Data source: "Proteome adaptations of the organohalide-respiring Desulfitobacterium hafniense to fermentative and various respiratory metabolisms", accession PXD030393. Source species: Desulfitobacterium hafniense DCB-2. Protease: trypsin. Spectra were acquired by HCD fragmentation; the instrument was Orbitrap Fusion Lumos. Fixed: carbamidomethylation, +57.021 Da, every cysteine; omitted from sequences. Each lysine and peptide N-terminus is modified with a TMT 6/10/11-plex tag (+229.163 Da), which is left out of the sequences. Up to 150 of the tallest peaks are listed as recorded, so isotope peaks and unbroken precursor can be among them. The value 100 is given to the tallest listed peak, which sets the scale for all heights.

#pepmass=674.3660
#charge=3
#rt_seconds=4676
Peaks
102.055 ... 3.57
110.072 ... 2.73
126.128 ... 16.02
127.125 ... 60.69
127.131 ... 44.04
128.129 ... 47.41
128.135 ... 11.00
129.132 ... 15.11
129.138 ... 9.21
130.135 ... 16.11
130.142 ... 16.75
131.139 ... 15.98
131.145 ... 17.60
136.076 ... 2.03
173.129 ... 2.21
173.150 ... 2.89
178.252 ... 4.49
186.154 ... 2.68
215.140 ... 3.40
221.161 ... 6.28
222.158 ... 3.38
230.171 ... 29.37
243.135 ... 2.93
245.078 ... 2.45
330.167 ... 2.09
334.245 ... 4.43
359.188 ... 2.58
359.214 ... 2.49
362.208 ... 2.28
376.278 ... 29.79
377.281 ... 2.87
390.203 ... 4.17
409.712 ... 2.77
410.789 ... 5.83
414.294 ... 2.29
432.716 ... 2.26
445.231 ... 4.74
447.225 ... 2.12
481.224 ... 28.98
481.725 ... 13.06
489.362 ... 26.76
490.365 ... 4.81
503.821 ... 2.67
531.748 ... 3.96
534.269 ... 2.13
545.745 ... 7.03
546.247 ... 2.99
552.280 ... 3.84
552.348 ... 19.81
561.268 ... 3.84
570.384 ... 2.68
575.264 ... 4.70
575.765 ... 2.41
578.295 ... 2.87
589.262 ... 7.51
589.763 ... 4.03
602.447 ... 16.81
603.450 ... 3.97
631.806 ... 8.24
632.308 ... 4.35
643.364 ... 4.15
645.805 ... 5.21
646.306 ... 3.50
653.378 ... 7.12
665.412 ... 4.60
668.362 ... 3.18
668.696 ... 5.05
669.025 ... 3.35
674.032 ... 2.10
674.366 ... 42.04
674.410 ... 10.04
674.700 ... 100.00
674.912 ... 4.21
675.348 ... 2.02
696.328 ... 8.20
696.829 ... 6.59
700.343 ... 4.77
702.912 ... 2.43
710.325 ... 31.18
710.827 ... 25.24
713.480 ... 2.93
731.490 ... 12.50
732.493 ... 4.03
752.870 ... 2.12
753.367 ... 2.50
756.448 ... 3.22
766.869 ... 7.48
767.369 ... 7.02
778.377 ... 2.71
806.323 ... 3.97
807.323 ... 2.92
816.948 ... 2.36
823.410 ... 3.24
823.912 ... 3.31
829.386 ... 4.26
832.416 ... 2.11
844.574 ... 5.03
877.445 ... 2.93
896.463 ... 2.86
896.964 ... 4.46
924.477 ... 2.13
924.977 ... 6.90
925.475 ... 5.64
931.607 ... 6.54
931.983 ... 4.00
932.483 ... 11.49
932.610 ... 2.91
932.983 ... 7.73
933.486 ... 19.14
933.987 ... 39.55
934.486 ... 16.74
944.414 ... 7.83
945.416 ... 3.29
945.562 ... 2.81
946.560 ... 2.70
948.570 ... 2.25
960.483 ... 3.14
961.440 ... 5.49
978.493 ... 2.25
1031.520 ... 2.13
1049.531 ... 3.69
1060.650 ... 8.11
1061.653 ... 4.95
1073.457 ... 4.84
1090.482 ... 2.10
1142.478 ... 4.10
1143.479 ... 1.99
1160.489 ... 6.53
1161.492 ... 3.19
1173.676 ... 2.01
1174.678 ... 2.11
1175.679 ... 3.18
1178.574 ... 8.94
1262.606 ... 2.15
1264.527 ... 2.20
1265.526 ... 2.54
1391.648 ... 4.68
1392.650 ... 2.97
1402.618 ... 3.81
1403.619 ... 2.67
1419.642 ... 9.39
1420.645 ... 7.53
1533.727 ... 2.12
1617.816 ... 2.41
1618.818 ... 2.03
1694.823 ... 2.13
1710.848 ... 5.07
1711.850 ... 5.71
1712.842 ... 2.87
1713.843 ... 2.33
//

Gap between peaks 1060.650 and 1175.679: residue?
The observed gap, 115.029, agrees with the residue mass of aspartate (D), 115.027.

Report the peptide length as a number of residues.
Number of residues: 13.

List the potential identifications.
CGNREDESLEILK (0.99)

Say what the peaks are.
376.278 is y1; 489.362 is y2; 602.447 is y3; 731.490 is y4; 844.574 is y5; 931.607 is y6; 1060.650 is y7; 1175.679 is y8; 390.203 is b1; 447.225 is b2; 561.268 is b3; 359.188 is b4^2+; 961.440 is b6; 481.224 is b6^2+; 1090.482 is b7; 545.745 is b7^2+; 589.262 is b8^2+; 645.805 is b9^2+; 1419.642 is b10; 710.325 is b10^2+; 766.869 is b11^2+; 823.410 is b12^2+; 713.480 is y4-H2O; 700.343 is b4-NH3; 829.386 is b5-NH3; 944.414 is b6-NH3; 1073.457 is b7-NH3; 1160.489 is b8-NH3; 1402.618 is b10-NH3; 362.208 is a1; 1391.648 is a10; 668.362 is p-H2O^3+; 668.696 is p-NH3^3+; 674.366 is p^3+; 215.140 is internal-LE-CO; 243.135 is internal-LE; 245.078 is internal-ED; 330.167 is internal-ESL; 102.055 is E immonium; 230.171 is intact tag; 126.128 is tag reporter; 127.125 is tag reporter; 127.131 is tag reporter; 128.129 is tag reporter; 128.135 is tag reporter; 129.132 is tag reporter; 129.138 is tag reporter; 130.135 is tag reporter; 130.142 is tag reporter; 131.139 is tag reporter; 131.145 is tag reporter; 377.281 is y1 13C; 481.725 is b6^2+ 13C; 490.365 is y2 13C; 546.247 is b7^2+ 13C; 589.763 is b8^2+ 13C; 603.450 is y3 13C; 646.306 is b9^2+ 13C; 669.025 is p-NH3^3+ 13C; 674.700 is p^3+ 13C; 710.827 is b10^2+ 13C; 732.493 is y4 13C; 767.369 is b11^2+ 13C; 823.912 is b12^2+ 13C; 932.610 is y6 13C; 945.416 is b6-NH3 13C; 1061.653 is y7 13C; 1161.492 is b8-NH3 13C; 1392.650 is a10 13C; 1403.619 is b10-NH3 13C; 1420.645 is b10 13C

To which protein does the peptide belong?
Succinate--CoA ligase (ADP-forming) (Dhaf_3089, B8G051), residues 363 to 375.